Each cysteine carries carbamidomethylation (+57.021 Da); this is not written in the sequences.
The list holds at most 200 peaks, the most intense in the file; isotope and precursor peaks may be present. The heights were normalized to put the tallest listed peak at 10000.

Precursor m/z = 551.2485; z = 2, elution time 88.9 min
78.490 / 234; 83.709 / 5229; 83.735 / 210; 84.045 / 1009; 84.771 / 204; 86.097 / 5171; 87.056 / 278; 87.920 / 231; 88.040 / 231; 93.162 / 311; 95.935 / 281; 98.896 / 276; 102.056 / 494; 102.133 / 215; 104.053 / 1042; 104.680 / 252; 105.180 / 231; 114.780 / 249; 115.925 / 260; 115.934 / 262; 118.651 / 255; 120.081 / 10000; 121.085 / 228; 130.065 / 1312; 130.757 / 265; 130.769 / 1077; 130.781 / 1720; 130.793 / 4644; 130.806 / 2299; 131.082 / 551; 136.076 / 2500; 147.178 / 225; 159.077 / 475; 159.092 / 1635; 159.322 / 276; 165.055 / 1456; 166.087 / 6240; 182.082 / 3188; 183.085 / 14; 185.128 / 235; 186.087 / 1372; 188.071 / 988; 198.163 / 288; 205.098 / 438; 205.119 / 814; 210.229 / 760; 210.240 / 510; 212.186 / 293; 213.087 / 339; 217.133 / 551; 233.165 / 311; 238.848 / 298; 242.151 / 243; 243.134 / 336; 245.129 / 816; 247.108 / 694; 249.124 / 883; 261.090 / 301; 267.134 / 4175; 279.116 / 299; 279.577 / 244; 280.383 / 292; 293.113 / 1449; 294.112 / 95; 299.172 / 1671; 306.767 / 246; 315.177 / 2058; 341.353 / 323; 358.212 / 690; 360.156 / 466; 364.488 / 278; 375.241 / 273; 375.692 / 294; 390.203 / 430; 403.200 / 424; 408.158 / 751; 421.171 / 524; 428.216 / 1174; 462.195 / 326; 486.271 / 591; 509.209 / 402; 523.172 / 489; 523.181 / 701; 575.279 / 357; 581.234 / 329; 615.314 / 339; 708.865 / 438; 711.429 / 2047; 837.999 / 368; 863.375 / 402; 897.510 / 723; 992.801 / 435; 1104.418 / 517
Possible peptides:
1. NAIEFMETF, high
Theoretical neutral mass: 1100.4848 Da; Error: -2.2 ppm; Bond coverage: 6 of 8; Protein: Tandem C2 domains nuclear protein (TC2N, Q8N9U0); Species: Homo sapiens; Residues whose order the peaks leave open: N1-A2, M6-E7
Annotation: y(1) at 166.087, y(2) at 267.134, b(2) at 186.087, b(3) at 299.172, b(4) at 428.216, b(5) at 575.279, y(2)-H2O at 249.124, y(4)-H2O at 509.209, a(1) at 87.056, int. IEF at 390.203, int. EFM at 408.158, immonium E-H2O at 84.045, immonium L/I at 86.097, immonium E at 102.056, immonium M at 104.053, immonium F at 120.081, immonium F 13C at 121.085

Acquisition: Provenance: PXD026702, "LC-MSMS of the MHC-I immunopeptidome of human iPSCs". The sample analysed here came from Homo sapiens. Measurement was carried out with no protease digestion. Measured on Q Exactive HF.